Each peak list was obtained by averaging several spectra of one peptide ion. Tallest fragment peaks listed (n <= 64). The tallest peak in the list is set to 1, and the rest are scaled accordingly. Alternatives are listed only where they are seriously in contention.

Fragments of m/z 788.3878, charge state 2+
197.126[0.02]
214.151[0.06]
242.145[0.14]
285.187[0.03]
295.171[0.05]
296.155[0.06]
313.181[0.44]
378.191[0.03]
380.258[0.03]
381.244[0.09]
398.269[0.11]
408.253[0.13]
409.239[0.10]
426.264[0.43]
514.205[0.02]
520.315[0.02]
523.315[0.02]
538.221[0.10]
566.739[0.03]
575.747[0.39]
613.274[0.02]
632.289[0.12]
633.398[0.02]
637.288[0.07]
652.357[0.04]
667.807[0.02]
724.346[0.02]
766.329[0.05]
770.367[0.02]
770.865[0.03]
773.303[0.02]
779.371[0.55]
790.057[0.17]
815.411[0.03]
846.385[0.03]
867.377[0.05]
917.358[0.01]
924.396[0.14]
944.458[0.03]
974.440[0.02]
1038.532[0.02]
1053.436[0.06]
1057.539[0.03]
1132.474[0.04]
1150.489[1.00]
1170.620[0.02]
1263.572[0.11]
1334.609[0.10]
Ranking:
#1 QLALPEGTEVC[Carbamidomethyl]GSSK: 99%
Mods: carbamidomethylation on C11
Theoretical neutral mass: 1574.7610 Da
Bond coverage: 11 of 14
Peak assignments:
197.126[0.02] = unknown
214.151[0.06] = a(2)
242.145[0.14] = b(2)
285.187[0.03] = a(3)
295.171[0.05] = b(3)-H2O
296.155[0.06] = b(3)-NH3
313.181[0.44] = b(3)
378.191[0.03] = y(4)
380.258[0.03] = unknown
381.244[0.09] = unknown
398.269[0.11] = a(4)
408.253[0.13] = b(4)-H2O
409.239[0.10] = b(4)-NH3
426.264[0.43] = b(4)
514.205[0.02] = internal PEGTE
520.315[0.02] = unknown
523.315[0.02] = b(5)
538.221[0.10] = y(5)
566.739[0.03] = y(11)-H2O++
575.747[0.39] = y(11)++
613.274[0.02] = internal PEGTEV
632.289[0.12] = y(12)++
633.398[0.02] = unknown
637.288[0.07] = y(6)
652.357[0.04] = b(6)
667.807[0.02] = y(13)++
724.346[0.02] = y(14)++
766.329[0.05] = y(7)
770.367[0.02] = unknown
770.865[0.03] = unknown
773.303[0.02] = unknown
779.371[0.55] = precursor-H2O++
790.057[0.17] = unknown
815.411[0.03] = unknown
846.385[0.03] = unknown
867.377[0.05] = y(8)
917.358[0.01] = unknown
924.396[0.14] = y(9)
944.458[0.03] = unknown
974.440[0.02] = unknown
1038.532[0.02] = b(10)
1053.436[0.06] = y(10)
1057.539[0.03] = unknown
1132.474[0.04] = y(11)-H2O
1150.489[1.00] = y(11)
1170.620[0.02] = unknown
1263.572[0.11] = y(12)
1334.609[0.10] = y(13)

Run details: The sample is from Zea mays. Fragmentation by CID.